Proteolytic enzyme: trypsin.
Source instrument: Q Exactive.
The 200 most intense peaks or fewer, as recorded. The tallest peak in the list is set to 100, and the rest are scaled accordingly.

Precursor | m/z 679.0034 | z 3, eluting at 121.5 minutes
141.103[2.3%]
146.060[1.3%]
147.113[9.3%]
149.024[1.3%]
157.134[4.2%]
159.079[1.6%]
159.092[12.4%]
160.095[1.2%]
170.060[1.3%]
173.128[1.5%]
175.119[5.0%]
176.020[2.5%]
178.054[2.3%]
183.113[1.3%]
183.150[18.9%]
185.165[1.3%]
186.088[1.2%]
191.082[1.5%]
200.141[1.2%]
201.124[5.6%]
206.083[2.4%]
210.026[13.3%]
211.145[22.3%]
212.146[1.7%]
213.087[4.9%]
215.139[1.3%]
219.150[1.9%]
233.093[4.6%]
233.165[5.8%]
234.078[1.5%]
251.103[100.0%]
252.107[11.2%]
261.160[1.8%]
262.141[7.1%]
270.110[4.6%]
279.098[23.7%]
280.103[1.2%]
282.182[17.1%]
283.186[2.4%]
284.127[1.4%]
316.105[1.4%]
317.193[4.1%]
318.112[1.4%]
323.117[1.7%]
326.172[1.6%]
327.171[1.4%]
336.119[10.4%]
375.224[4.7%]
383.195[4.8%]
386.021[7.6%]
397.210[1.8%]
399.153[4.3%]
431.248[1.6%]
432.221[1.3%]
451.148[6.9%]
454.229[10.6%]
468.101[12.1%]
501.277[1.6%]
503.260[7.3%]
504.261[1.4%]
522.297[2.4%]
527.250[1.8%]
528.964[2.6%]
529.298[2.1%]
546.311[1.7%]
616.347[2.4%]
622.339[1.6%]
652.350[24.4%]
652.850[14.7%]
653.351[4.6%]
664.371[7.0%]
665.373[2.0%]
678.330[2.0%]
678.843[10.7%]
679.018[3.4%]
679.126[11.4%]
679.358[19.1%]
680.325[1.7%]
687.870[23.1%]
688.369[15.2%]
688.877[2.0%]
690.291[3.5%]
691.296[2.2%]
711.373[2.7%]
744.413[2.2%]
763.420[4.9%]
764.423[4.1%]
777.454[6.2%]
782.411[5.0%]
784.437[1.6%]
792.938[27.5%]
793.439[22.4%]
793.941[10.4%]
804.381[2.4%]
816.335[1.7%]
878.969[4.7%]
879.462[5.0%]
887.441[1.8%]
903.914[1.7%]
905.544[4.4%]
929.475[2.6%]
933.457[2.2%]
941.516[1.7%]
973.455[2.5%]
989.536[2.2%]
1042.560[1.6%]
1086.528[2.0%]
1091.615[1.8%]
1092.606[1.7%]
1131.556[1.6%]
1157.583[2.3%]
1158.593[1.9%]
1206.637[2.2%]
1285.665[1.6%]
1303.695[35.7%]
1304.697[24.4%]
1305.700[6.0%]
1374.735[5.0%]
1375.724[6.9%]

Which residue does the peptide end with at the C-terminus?
The residue is lysine (K).

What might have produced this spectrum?
DYGDPLAPDADKLAAFLDK
Probability: 0.99

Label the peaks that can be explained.
147.113 y1, 183.150 int(PL-CO), 211.145 int(PL), 212.146 int(PL)+i, 213.087 int(DP), 233.165 int(FL-CO), 251.103 a2, 252.107 a2+i, 261.160 int(FL), 262.141 y2, 270.110 int(GDP), 279.098 b2, 280.103 b2+i, 282.182 int(PLA), 283.186 int(PLA)+i, 284.127 int(APD), 318.112 b3-H2O, 326.172 int(DPL), 336.119 b3, 375.224 y3, 383.195 int(GDPL), 397.210 int(DPLA), 399.153 int(PDAD), 451.148 b4, 522.297 y4, 527.250 int(PDADK), 546.311 y10^2, 652.350 y12^2, 652.850 y12^2+i, 653.351 y12^2+2i, 664.371 y6, 665.373 y6+i, 687.870 y13^2, 688.369 y13^2+i, 688.877 y13^2+2i, 744.413 y14^2, 777.454 y7, 792.938 y15^2, 793.439 y15^2+i, 793.941 y15^2+2i, 878.969 y17^2, 887.441 b17^2, 905.544 y8, 1091.615 y10, 1206.637 y11, 1303.695 y12, 1304.697 y12+i, 1305.700 y12+2i, 1374.735 y13

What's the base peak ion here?
The ion observed at m/z 251.103 is a2. It represents the first 2 residues (DY), charge 1+, minus CO.

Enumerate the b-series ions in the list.
b2, b3, b4 and b17.

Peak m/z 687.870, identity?
The peak at m/z 687.870 comes from y13^2, that is, the last 13 residues (APDADKLAAFLDK), charge 2+.

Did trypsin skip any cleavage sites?
Cleavage was missed after K12, for a total of 1.